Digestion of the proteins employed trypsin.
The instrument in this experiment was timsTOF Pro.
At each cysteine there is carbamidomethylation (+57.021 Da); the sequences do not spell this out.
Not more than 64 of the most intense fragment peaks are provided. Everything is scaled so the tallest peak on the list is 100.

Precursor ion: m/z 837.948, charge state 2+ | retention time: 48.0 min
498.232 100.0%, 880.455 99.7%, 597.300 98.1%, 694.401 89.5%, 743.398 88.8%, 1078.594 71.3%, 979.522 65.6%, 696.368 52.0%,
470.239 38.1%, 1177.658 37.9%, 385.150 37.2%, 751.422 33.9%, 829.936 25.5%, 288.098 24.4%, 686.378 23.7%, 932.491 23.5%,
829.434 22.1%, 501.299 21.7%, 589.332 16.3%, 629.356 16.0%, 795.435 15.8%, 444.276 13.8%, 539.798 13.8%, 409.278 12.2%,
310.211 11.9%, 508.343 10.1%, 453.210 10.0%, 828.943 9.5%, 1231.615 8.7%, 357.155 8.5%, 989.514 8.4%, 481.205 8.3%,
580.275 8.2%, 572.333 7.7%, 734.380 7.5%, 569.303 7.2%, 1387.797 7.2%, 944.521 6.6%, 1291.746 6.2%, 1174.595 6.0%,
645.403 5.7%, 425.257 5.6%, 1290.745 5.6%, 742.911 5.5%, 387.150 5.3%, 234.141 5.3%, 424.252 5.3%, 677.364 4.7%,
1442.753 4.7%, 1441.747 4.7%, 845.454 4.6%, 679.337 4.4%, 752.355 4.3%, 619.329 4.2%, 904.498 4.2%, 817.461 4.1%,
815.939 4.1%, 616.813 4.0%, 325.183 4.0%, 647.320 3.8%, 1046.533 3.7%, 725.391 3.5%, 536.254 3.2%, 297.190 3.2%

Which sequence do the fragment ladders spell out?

A precursor at m/z 837.948 with charge 2+ means a neutral mass of 1673.881 Da.

y-ion ladder, read starting at the C-terminus, from H2O plus a proton (19.018):
y2 234.141: +215.123 = tentatively K + S, order unknown
y4 444.276: +210.135 = tentatively L/I + P, order unknown
y5 501.299: +57.023 = G
y6 572.333: +71.034 = A
y7 629.356: +57.023 = G
y8 686.378: +57.022 = G
y9 743.398: +57.020 = G
y10 880.455: +137.057 = H
y11 979.522: +99.067 = V
y12 1078.594: +99.072 = V
y13 1177.658: +99.064 = V
y14 1290.745: +113.087 = L/I
y15 1387.797: +97.052 = P
The gap from the last y ion to the whole peptide (MH+) is 287.09, which corresponds to residues not identified by this step

Reading the b ions from the N-terminus, with a proton (1.007) as the start:
b? 288.098: +287.091 = residues not identified by this step
b? 385.150: +97.052 = P
b? 498.232: +113.082 = L/I
b? 597.300: +99.068 = V
b? 696.368: +99.068 = V
b? 795.435: +99.067 = V
b? 932.491: +137.056 = H
b? 989.514: +57.023 = G
b? 1046.533: +57.019 = G
b? 1174.595: +128.062 = tentatively Q, or A + G, order unknown
b? 1231.615: +57.020 = G
b? 1441.747: +210.132 = tentatively L/I + P, order unknown
Delta mass, final b ion to full peptide (MH+ minus water): 215.13 = tentatively K + S, order unknown

So far the sequence reads <287.091>PLVVVHGGGAG<210.132><215.123>, with masses in place of the unread parts. I and L are not distinguished.

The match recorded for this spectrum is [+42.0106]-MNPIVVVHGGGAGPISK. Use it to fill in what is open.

287.091 = [+42.0106]-MN (calculated 287.094)
210.132 = PI (calculated 210.137)
215.123 = SK (calculated 215.127)
The whole peptide comes to 1673.892 Da, against 1673.881 measured.

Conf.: very strong
Labelled peaks:
y2 234.141
y4 444.276
y5 501.299
y6 572.333
y7 629.356
y8 686.378
y9 743.398
y10 880.455
y11 979.522
y12 1078.594
y12^2 539.798
y13 1177.658
y13^2 589.332
y14 1290.745
y15 1387.797
y15^2 694.401
y16^2 751.422
b2 288.098
b3 385.150
b4 498.232
b5 597.300
b6 696.368
b7 795.435
b8 932.491
b9 989.514
b10 1046.533
b12 1174.595
b13 1231.615
b15 1441.747
y9-H2O 725.391
y16-NH3^2 742.911
b4-NH3 481.205
b5-NH3 580.275
b6-NH3 679.337
a3 357.155
a4 470.239
a5 569.303
a8 904.498
parent-H2O^2 828.943
parent-NH3^2 829.434
PIV internal 310.211
NPI internal 325.183
PIVV internal 409.278
NPIV internal 424.252
PIVVV internal 508.343
PIVVVH internal 645.403
parent-NH3^2 isotope 829.936
y14 isotope 1291.746
b15 isotope 1442.753